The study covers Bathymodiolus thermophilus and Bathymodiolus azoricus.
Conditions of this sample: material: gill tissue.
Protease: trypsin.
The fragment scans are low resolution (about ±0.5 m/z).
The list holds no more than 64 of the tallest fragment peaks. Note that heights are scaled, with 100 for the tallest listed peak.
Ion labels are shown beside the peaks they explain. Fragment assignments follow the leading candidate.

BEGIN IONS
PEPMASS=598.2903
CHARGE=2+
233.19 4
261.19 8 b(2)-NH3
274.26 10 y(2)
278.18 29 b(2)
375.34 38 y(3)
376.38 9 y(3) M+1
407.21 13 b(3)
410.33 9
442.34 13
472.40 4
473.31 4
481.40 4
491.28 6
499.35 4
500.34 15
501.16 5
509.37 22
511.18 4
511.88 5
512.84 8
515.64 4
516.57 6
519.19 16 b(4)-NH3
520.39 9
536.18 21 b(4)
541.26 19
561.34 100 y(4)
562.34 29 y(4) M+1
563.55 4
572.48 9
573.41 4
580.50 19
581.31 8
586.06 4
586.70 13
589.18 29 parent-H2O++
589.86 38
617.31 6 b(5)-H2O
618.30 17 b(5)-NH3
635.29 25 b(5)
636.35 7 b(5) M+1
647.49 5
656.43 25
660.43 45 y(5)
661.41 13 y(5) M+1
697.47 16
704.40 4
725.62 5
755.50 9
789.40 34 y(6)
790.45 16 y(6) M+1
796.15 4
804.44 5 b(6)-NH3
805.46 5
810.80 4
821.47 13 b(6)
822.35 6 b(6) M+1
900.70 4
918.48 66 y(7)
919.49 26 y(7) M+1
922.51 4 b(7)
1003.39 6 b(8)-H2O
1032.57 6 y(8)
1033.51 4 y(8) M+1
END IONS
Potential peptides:
  YNEEVWTVR	firm
Modifications: none | Mass error: -0.7 ppm | Explained intensity: 65% | Backbone bonds with an ion: 7 of 8 | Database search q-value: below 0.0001 | Order not shown by the fragments: V8-R9